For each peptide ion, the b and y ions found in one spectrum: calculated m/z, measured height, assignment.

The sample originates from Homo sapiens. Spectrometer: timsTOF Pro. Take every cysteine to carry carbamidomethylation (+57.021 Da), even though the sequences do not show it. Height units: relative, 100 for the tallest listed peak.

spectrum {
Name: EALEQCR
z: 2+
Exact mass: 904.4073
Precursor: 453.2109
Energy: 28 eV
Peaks
314.17 ... 100 = b3
443.21 ... 73 = b4
463.21 ... 71 = y3
592.25 ... 52 = y4
705.33 ... 48 = y5
776.37 ... 55 = y6
}

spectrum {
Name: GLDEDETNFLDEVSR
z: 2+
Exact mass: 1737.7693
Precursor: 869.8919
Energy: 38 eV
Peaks
415.18 ... 94 = b4
605.29 ... 41 = y5
659.25 ... 74 = b6
718.37 ... 83 = y6
865.44 ... 49 = y7
874.34 ... 48 = b8
979.48 ... 100 = y8
1021.41 ... 97 = b9
1080.53 ... 79 = y9
1209.57 ... 83 = y10
1324.60 ... 20 = y11
1453.64 ... 40 = y12
}

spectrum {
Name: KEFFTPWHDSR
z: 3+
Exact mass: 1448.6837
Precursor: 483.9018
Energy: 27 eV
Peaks
262.15 ... 29 = y2
377.18 ... 47 = y3
399.19 ... 25 = y6 2+
514.24 ... 100 = y4
552.28 ... 26 = b4
653.33 ... 46 = b5
700.32 ... 21 = y5
797.37 ... 60 = y6
898.42 ... 20 = y7
1045.48 ... 17 = y8
}